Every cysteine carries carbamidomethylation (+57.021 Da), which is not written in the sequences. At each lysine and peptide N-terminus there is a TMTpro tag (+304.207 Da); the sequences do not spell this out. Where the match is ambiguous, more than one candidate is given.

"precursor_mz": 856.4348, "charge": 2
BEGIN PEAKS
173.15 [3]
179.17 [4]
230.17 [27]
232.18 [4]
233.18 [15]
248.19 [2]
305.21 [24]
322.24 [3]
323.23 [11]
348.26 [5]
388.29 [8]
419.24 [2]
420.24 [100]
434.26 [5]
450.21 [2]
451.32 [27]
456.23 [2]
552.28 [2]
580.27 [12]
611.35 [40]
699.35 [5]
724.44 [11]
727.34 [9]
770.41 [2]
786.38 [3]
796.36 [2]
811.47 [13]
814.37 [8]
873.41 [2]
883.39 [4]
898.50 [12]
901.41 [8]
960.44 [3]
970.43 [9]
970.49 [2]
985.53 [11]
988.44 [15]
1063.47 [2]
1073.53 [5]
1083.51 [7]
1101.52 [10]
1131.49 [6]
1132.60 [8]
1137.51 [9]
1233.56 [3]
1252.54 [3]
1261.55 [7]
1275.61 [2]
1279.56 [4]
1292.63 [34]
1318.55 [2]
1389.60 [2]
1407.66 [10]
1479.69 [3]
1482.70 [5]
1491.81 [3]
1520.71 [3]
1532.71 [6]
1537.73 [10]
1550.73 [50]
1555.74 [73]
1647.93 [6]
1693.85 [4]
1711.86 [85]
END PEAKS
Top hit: N[+0.9840]CFSSSICK
Assignment confidence: 0.99
Elemental formula: C60[13C]14H120N14[15N]4O23S2
Matched intensity: 61%
Cleavages seen: 8 of 8
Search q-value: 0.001
Protein: Phospholipase A2 inhibitor LNF2-like (LOC103065631, A0A9F2WIF5)
Protein positions: 66-74
Organism: Python bivittatus
Measured neutral mass: 1710.855 Da
Marked peaks: 305.21 is intact tag, 420.24 is b1, 451.32 is y1, 552.28 is a2, 580.27 is b2, 611.35 is y2, 699.35 is a3, 724.44 is y3, 727.34 is b3, 786.38 is a4, 796.36 is b4-H2O, 811.47 is y4, 814.37 is b4, 873.41 is a5, 883.39 is b5-H2O, 898.50 is y5, 901.41 is b5, 960.44 is a6, 970.43 is b6-H2O, 985.53 is y6, 988.44 is b6, 1073.53 is a7, 1083.51 is b7-H2O, 1101.52 is b7, 1132.60 is y7, 1233.56 is a8, 1261.55 is b8, 1275.61 is y8-NH3, 1292.63 is y8, 1711.86 is parent

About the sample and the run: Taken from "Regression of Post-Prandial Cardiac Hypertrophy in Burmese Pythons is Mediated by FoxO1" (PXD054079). The material is from Python bivittatus. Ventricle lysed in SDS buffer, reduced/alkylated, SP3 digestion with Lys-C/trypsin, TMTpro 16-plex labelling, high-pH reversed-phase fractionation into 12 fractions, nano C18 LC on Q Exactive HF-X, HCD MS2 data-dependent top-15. Conditions of this sample: material: heart ventricle tissue; mixed: pooled feeding timepoints (TMT multiplex). Proteins were subjected to digestion with trypsin. Note that the instrument was Q Exactive HF-X. Where isotope peaks gave a fragment's charge, it was converted to its singly charged m/z.